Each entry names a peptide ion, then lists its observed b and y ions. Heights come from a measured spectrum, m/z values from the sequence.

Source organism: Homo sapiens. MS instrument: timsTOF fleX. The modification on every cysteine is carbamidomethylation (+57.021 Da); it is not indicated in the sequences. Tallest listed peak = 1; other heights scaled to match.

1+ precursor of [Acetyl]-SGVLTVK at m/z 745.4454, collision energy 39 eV
286.140 / 0.40 b3; 347.229 / 0.49 y3; 399.224 / 1.00 b4; 460.313 / 0.24 y4; 500.271 / 0.22 b5
559.381 / 0.23 y5; 599.340 / 0.34 b6

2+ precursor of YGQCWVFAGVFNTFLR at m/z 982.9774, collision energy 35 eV
509.181 / 0.39 b4; 650.362 / 0.54 y5; 695.261 / 0.08 b5; 794.329 / 0.34 b6; 797.430 / 0.34 y6
896.499 / 0.26 y7; 953.520 / 0.48 y8; 1012.435 / 0.19 b8; 1024.557 / 1.00 y9; 1171.626 / 0.52 y10

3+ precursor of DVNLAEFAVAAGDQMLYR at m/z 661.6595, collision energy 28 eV
329.146 / 0.58 b3; 442.230 / 0.85 b4; 451.266 / 0.51 y3; 512.748 / 0.63 y9^2; 513.267 / 0.47 b5
562.282 / 0.92 y10^2; 582.307 / 0.58 y4; 642.309 / 0.66 b6; 710.365 / 0.49 y5; 825.392 / 0.47 y6
860.415 / 0.85 b8; 882.414 / 0.85 y7; 953.451 / 0.56 y8; 959.483 / 1.00 b9; 1024.488 / 0.91 y9

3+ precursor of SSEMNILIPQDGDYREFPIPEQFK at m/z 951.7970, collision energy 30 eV
435.154 / 1.00 b4; 549.197 / 0.30 b5; 662.281 / 0.49 b6; 775.365 / 0.77 b7; 888.450 / 0.90 b8
983.471 / 0.93 y16^2; 1096.555 / 0.84 y18^2

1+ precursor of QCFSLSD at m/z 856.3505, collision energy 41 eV
289.096 / 0.50 b2; 334.161 / 0.30 y3; 421.193 / 0.63 y4; 436.165 / 0.29 b3; 523.197 / 0.81 b4
636.281 / 1.00 b5; 723.313 / 0.90 b6; 728.292 / 0.94 y6

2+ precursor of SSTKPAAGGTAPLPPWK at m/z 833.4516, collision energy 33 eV
276.119 / 0.99 b3; 404.214 / 0.13 b4; 527.298 / 1.00 y4; 572.304 / 0.71 b6; 643.341 / 0.60 b7
808.472 / 0.58 y7; 966.541 / 0.44 y9; 1139.605 / 0.83 b13; 1262.689 / 0.79 y13

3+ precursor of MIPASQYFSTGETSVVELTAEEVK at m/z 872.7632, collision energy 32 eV
246.181 / 0.38 y2; 375.224 / 0.25 y3; 413.222 / 0.11 b4; 500.254 / 0.26 b5; 504.266 / 0.32 y4
509.277 / 0.37 y9^2; 558.811 / 0.38 y10^2; 575.304 / 0.59 y5; 602.327 / 0.48 y11^2; 628.312 / 0.15 b6
652.851 / 0.26 y12^2; 676.351 / 0.54 y6; 717.372 / 0.34 y13^2; 745.883 / 0.41 y14^2; 789.435 / 0.50 y7
791.376 / 0.53 b7; 796.407 / 0.25 y15^2; 839.923 / 0.43 y16^2; 913.457 / 0.51 y17^2; 918.478 / 0.32 y8
938.444 / 0.28 b8; 994.989 / 0.24 y18^2; 1017.546 / 1.00 y9; 1025.476 / 0.24 b9; 1102.534 / 0.79 y20^2
1116.615 / 0.05 y10; 1126.524 / 0.25 b10; 1186.579 / 0.77 y22^2; 1203.647 / 0.23 y11; 1304.694 / 0.25 y12
1312.588 / 0.21 b12; 1599.736 / 0.24 b15; 1698.804 / 0.21 b16

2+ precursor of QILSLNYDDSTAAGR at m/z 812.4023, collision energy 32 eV
242.150 / 0.74 b2; 355.234 / 0.69 b3; 442.266 / 0.56 b4; 475.262 / 0.60 y5; 555.350 / 0.55 b5
562.294 / 1.00 y6; 677.321 / 0.20 y7; 792.348 / 0.43 y8; 955.412 / 0.48 y9; 1069.454 / 0.40 y10
1182.539 / 0.08 y11; 1269.571 / 0.32 y12; 1382.655 / 0.46 y13

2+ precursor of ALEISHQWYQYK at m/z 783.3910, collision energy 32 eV
310.176 / 0.66 y2; 314.171 / 0.73 b3; 427.255 / 0.34 b4; 438.235 / 1.00 y3; 514.287 / 0.70 b5
601.298 / 0.80 y4; 779.405 / 0.52 b7; 787.377 / 0.43 y5; 915.436 / 0.27 y6; 965.484 / 0.87 b8
1052.495 / 0.12 y7; 1128.547 / 0.29 b9; 1139.527 / 0.88 y8; 1419.669 / 0.30 b11

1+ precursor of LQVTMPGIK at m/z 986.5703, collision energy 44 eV
414.271 / 1.00 y4; 545.312 / 0.17 y5; 573.307 / 0.41 b5; 646.359 / 0.20 y6; 745.428 / 0.69 y7
840.465 / 0.75 b8